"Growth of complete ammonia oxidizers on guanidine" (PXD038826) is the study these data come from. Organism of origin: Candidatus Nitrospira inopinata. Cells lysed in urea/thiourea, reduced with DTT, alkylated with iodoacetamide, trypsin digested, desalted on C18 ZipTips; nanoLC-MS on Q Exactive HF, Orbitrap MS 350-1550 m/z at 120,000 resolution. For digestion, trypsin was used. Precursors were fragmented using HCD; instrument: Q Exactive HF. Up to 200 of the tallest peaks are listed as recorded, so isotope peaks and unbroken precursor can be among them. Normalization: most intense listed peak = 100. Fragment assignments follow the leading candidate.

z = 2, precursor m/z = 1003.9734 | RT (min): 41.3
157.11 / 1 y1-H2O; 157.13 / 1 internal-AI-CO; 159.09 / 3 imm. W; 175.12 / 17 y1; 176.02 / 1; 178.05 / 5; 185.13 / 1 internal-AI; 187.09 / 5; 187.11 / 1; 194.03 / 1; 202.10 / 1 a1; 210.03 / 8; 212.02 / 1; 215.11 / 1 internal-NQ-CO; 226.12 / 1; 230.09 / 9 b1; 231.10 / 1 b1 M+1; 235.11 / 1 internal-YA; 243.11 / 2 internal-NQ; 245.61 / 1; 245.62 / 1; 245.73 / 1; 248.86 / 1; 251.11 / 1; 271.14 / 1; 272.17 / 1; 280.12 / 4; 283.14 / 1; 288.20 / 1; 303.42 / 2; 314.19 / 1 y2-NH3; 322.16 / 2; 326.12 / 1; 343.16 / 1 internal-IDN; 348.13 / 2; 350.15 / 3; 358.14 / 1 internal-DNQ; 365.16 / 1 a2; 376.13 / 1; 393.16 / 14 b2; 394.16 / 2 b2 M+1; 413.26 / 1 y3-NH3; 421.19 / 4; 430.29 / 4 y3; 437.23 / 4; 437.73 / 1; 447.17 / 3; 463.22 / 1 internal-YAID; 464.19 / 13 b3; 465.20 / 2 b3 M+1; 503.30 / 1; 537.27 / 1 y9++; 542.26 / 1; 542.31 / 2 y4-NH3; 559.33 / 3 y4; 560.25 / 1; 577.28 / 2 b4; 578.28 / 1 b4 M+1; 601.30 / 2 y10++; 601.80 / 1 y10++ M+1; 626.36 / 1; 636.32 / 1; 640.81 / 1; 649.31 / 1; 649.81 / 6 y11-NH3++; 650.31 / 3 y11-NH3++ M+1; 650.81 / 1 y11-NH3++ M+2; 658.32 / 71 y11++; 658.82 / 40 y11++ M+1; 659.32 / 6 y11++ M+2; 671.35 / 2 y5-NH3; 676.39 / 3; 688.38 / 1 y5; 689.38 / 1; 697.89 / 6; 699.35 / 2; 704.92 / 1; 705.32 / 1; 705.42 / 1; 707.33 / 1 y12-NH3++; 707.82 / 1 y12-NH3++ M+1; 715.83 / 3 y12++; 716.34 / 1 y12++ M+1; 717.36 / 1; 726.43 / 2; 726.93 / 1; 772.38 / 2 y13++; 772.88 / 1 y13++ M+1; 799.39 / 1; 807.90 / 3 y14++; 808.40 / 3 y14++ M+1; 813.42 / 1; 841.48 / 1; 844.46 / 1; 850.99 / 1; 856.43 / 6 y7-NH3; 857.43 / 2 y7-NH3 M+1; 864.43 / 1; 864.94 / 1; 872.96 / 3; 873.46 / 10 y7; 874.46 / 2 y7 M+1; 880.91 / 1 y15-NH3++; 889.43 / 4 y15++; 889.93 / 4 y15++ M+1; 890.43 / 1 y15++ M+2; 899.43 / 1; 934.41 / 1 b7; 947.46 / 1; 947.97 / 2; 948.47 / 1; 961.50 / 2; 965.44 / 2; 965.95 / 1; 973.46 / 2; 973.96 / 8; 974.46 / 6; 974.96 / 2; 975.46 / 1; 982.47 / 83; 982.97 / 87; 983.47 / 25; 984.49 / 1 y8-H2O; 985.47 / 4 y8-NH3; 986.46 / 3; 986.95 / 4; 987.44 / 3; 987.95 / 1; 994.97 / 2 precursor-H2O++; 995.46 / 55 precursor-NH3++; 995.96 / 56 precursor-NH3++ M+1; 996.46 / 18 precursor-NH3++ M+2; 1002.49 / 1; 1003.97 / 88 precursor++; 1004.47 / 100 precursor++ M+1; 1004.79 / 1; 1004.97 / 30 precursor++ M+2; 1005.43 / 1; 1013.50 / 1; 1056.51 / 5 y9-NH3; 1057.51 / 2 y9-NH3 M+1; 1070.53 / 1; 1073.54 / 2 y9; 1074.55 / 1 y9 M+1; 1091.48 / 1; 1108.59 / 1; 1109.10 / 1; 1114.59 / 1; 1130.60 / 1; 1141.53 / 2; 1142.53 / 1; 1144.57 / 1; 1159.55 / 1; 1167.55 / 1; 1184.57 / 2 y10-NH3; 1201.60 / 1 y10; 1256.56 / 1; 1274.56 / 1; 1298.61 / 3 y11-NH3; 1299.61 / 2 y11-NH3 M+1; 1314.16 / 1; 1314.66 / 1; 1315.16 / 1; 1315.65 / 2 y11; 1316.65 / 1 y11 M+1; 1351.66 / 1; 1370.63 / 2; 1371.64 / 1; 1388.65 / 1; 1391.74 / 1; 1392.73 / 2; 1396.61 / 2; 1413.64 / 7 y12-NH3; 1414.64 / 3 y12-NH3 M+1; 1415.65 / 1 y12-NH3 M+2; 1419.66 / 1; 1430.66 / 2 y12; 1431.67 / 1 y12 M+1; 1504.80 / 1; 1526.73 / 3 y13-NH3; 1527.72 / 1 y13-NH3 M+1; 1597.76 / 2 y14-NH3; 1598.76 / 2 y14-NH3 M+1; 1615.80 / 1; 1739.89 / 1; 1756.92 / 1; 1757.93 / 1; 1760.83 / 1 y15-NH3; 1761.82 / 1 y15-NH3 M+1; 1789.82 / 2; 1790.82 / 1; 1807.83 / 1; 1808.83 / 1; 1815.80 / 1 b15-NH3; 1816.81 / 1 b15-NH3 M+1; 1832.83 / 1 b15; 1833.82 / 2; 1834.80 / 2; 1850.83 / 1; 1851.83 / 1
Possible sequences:
- (+43.01)-WYAIDNQAEGQEEVRR, probability 0.85
Mods: carbamylation on the N-terminus | Chemical formula: C85H127N27O30 | Precursor error: +4.0 ppm | Matched intensity: 64% | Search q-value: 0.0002 | Protein match: Lipoprotein (NITINOP_2737, A0A0S4KWE4) | Position in protein: 351-366